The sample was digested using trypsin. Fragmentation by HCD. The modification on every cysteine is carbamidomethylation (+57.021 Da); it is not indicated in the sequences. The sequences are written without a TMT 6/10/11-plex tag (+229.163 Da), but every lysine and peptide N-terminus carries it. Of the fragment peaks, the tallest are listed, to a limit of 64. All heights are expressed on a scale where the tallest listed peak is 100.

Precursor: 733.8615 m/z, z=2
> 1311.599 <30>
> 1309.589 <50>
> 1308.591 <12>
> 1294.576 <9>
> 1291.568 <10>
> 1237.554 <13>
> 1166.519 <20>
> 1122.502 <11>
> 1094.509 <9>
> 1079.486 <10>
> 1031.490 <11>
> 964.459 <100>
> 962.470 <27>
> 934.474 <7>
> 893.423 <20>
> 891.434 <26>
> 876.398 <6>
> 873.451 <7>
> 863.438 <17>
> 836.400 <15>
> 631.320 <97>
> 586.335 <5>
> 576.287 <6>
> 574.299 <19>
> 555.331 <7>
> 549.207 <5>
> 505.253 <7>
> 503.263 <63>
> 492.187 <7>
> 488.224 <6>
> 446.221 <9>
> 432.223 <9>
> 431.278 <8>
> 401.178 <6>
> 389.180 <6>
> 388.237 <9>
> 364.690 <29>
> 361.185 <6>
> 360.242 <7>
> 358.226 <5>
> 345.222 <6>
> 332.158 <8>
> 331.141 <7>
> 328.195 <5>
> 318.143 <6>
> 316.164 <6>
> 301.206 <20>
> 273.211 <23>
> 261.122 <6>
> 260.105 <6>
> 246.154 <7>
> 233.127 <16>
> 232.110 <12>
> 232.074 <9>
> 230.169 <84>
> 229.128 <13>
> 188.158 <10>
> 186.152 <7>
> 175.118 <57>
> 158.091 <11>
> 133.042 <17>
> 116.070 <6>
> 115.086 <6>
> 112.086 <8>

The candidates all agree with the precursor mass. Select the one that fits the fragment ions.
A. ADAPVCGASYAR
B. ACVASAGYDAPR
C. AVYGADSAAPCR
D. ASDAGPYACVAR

Choice D, ASDAGPYACVAR. Series b and y, matched ions: 4 for A, 4 for B, 3 for C and 18 for D.

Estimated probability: 0.99
Fragment annotation: 112.086 [immonium R-NH3], 133.042 [immonium C(cam)], 158.091 [y1-NH3], 175.118 [y1], 229.128 [y2-NH3], 230.169 [cleaved tag], 232.074 [internal AC], 232.110 [internal CV-CO], 233.127 [internal PY-CO], 246.154 [y2], 260.105 [internal CV], 261.122 [internal PY], 273.211 [a1], 301.206 [b1], 318.143 [internal GPY], 328.195 [y3-NH3], 331.141 [internal ACV], 332.158 [internal PYA], 345.222 [y3], 360.242 [a2], 388.237 [b2], 389.180 [internal AGPY], 488.224 [y4-NH3], 492.187 [internal PYAC], 503.263 [b3], 505.253 [y4], 574.299 [b4], 576.287 [y5], 631.320 [b5], 836.400 [y7], 863.438 [a7], 876.398 [y8-NH3], 891.434 [b7], 893.423 [y8], 934.474 [a8], 962.470 [b8], 964.459 [y9], 1079.486 [y10], 1094.509 [a9], 1122.502 [b9], 1166.519 [y11]